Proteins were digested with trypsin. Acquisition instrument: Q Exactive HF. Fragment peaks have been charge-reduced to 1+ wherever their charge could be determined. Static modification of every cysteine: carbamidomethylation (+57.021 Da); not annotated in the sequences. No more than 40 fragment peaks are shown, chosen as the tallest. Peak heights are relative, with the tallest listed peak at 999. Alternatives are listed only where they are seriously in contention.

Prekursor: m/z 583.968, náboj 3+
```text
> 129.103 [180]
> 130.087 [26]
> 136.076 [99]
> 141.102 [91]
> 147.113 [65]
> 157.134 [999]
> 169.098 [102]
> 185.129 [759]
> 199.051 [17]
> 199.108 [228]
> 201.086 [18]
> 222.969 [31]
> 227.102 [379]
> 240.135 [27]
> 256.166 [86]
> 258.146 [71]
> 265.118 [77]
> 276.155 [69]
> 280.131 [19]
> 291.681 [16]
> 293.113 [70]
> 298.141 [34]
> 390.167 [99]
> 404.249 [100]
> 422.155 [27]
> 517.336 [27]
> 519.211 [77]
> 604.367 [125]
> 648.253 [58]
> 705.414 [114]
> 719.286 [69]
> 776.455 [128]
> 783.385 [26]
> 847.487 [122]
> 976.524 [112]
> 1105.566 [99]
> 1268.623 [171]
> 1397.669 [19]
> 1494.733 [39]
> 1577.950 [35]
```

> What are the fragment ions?
147.11: y1; 276.16: y2; 404.25: y3; 517.34: y4; 604.37: y5; 705.41: y6; 776.46: y7; 847.49: y8; 976.52: y9; 1105.57: y10; 1268.62: y11; 1397.67: y12; 1494.73: y13; 783.39: y14^2; 185.13: b2; 256.17: b3; 129.10: y1-18; 130.09: y1-17; 258.15: y2-18; 157.13: a2; 141.10: internal AP-28; 169.10: internal AP; 199.11: internal PE-28; 201.09: internal EA; 227.10: internal PE; 265.12: internal EY-28; 280.13: internal APE-18; 293.11: internal EY; 298.14: internal APE; 390.17: internal PEY; 422.16: internal EYE; 519.21: internal PEYE; 648.25: internal PEYEE; 719.29: internal PEYEEA; 136.08: immonium Y

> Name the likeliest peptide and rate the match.
ALAPEYEEAATSLKEK
Est. probability: 99%

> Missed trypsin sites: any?
Yes, 1: after K14.